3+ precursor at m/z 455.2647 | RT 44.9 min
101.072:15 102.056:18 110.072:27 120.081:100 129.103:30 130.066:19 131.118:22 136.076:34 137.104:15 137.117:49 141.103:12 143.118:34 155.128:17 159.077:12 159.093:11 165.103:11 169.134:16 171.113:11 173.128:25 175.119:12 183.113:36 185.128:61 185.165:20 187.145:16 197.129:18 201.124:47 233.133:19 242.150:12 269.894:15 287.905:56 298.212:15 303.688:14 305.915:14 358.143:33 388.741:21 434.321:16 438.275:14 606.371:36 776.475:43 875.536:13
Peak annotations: y1 (185.128) | y2 (298.212) | y3 (434.321) | y5 (606.371) | y5(2+) (303.688) | y7 (776.475) | y7(2+) (388.741) | y8 (875.536) | y8(2+) (438.275) | b3-18 (358.143) | a1 (102.056) | a2 (201.124)
First choice: EVM(ox)LVGIGDK(+8)IR(+10) (99%)
Modifications: oxidation on M3, a heavy SILAC label on K10 and a heavy SILAC label on R12 | Chemical formula: C46[13C]12H104N10[15N]6O18S | Precursor error: +4.6 ppm | Share of listed intensity explained: 33%

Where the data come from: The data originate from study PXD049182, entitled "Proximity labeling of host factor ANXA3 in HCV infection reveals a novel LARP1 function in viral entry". The study looks for host proteins near annexin A3 (ANXA3) in hepatitis C virus-infected hepatoma cells, using BioID2 proximity labeling with SILAC quantification. ANXA3-BioID2 or BioID2-only cells, HCV-infected or uninfected, were biotin-labeled. The sample: organism: Homo sapiens; hepatitis C virus; strain: Huh7.5; material: cell lysate streptavidin pull-down; extract: biotinylated proteins, streptavidin enrichment, in-gel trypsin digest. The digesting enzyme was trypsin. Peptides were fragmented with HCD and the spectra were recorded on Q Exactive.